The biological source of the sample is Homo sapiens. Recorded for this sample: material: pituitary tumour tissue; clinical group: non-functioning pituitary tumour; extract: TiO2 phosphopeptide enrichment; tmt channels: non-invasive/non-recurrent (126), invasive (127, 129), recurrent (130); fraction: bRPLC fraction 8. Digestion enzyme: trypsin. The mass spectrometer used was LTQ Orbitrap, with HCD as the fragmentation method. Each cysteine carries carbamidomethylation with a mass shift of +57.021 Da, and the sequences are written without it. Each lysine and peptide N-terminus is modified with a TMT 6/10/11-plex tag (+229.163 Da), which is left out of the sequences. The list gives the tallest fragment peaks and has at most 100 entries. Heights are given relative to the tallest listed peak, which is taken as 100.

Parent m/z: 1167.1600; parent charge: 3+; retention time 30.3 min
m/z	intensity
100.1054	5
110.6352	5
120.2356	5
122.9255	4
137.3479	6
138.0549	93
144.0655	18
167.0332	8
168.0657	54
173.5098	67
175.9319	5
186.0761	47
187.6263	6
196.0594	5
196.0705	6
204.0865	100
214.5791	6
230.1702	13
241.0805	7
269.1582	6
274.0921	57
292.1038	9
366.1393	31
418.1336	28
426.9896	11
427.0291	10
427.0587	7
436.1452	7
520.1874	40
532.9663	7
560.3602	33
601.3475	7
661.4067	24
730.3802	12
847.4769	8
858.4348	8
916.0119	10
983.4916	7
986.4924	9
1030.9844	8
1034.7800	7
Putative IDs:
  EELEQQTDGDCEEDEEEENDGETPKS (confidence 0.90)
Modified residues: only the fixed ones
Theoretical neutral mass: 3498.4630 Da
Precursor mass error: -1.4 ppm
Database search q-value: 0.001
Taxon: Homo sapiens
Residues whose order the peaks leave open: E1-L3, T7-D20, G21-E22, P24-S26
Explained peaks:
m/z 560.3602: y3
m/z 661.4067: y4
m/z 230.1702: whole tag
m/z 730.3802: b4
m/z 986.4924: b6
m/z 858.4348: b5
m/z 847.4769: y6
m/z 601.3475: b3